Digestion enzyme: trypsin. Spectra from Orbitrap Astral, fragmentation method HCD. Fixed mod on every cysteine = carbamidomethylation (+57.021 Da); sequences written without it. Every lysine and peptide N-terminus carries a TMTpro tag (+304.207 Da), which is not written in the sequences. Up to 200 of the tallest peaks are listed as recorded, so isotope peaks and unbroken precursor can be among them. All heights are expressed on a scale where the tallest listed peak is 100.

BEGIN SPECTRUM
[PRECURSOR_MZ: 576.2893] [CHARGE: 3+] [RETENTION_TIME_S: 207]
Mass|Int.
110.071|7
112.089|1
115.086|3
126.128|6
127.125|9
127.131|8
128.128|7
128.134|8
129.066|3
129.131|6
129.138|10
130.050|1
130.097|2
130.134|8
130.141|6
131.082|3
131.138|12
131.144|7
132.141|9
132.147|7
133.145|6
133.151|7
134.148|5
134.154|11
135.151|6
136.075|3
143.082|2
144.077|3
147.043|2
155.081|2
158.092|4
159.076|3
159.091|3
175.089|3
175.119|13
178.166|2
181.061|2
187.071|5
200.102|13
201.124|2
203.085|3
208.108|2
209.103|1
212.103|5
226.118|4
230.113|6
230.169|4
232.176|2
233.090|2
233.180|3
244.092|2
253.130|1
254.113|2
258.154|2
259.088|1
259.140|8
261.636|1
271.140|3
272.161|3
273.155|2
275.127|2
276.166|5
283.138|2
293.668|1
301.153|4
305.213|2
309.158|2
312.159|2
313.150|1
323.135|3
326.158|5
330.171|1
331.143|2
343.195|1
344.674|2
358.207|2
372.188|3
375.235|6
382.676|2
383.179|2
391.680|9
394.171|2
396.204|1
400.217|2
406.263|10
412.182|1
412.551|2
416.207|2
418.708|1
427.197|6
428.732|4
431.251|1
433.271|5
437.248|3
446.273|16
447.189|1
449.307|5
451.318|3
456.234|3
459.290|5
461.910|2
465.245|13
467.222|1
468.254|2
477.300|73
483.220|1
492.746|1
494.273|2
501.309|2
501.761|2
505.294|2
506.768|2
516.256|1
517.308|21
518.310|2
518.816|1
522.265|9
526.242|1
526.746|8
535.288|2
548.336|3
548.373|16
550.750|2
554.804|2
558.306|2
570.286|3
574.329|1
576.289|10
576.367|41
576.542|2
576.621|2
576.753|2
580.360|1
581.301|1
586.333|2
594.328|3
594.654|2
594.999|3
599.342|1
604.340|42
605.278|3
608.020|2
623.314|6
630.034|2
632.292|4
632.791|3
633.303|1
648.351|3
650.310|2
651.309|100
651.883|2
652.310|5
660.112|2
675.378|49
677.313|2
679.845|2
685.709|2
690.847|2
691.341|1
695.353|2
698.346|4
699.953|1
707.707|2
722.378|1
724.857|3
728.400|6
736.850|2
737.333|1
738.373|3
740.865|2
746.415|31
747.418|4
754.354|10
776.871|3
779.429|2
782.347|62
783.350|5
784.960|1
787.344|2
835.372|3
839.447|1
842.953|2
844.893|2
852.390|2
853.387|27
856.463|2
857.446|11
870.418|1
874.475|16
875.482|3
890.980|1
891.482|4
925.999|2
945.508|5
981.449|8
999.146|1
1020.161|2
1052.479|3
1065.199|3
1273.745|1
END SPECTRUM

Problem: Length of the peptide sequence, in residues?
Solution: Length: 14 residues.

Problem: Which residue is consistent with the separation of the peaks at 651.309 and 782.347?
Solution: Difference 131.038, in line with methionine (M) (residue mass 131.040).

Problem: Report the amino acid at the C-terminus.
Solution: Arginine [R].

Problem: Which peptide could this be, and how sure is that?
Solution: CGEMAQAASAAVTR
Estimated confidence: very strong

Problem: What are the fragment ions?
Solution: 175.119 -> y1 | 276.166 -> y2 | 375.235 -> y3 | 446.273 -> y4 | 517.308 -> y5 | 604.340 -> y6 | 675.378 -> y7 | 746.415 -> y8 | 874.475 -> y9 | 945.508 -> y10 | 465.245 -> b1 | 522.265 -> b2 | 651.309 -> b3 | 782.347 -> b4 | 853.387 -> b5 | 981.449 -> b6 | 1052.479 -> b7 | 158.092 -> y1-NH3 | 258.154 -> y2-H2O | 259.140 -> y2-NH3 | 358.207 -> y3-NH3 | 586.333 -> y6-H2O | 293.668 -> y6-H2O++ | 728.400 -> y8-H2O | 856.463 -> y9-H2O | 857.446 -> y9-NH3 | 428.732 -> y9-H2O++ | 835.372 -> b5-H2O | 437.248 -> a1 | 494.273 -> a2 | 623.314 -> a3 | 754.354 -> a4 | 570.286 -> precursor-H2O+++ | 576.289 -> precursor+++ | 115.086 -> internal AA-CO | 131.082 -> internal AS-CO | 143.082 -> internal AA | 159.076 -> internal AS | 175.089 -> internal MA-CO | 187.071 -> internal GE | 200.102 -> internal AQ | 201.124 -> internal VT | 203.085 -> internal MA | 212.103 -> internal AAS-H2O | 230.113 -> internal AAS | 271.140 -> internal AQA | 272.161 -> internal AVT | 301.153 -> internal AASA | 331.143 -> internal MAQ | 343.195 -> internal AAVT | 305.213 -> intact tag | 126.128 -> reporter | 127.125 -> reporter | 127.131 -> reporter | 128.128 -> reporter | 128.134 -> reporter | 129.131 -> reporter | 129.138 -> reporter | 130.134 -> reporter | 130.141 -> reporter | 131.138 -> reporter | 131.144 -> reporter | 132.141 -> reporter | 132.147 -> reporter | 133.145 -> reporter | 133.151 -> reporter | 134.148 -> reporter | 134.154 -> reporter | 135.151 -> reporter | 518.310 -> y5 13C | 576.621 -> precursor+++ 13C | 652.310 -> b3 13C | 747.418 -> y8 13C | 783.350 -> b4 13C | 875.482 -> y9 13C